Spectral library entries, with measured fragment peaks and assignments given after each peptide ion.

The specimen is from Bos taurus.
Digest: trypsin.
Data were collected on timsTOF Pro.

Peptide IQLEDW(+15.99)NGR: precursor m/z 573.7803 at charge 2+
<pre>
214.158 ... 17 "a2"
225.126 ... 24 "b2-NH3"
232.143 ... 11 "y2"
242.152 ... 125 "b2"
243.149 ... 24
346.185 ... 49 "y3"
355.235 ... 63 "b3"
371.195 ... 12 "int QLE"
396.670 ... 13 "y6(2+)"
453.210 ... 32 "y7(2+)"
456.283 ... 11 "a4"
483.617 ... 36
483.953 ... 18
484.280 ... 40 "b4"
485.271 ... 12
500.219 ... 15
508.234 ... 168 "y8-H2O(2+)"
517.239 ... 142 "y8(2+)"
548.258 ... 114 "y4"
556.262 ... 52
564.778 ... 13 "parent-H2O(2+)"
565.269 ... 79 "parent-NH3(2+)"
640.878 ... 10
641.376 ... 11
646.256 ... 14 "y5-NH3"
663.285 ... 246 "y5"
724.925 ... 26
774.318 ... 39 "y6-H2O"
775.304 ... 20 "y6-NH3"
792.325 ... 409 "y6"
887.399 ... 11 "y7-H2O"
888.389 ... 22 "y7-NH3"
905.411 ... 999 "y7"
1016.441 ... 121 "y8-NH3"
1033.467 ... 108 "y8"
</pre>
Estimated confidence: probable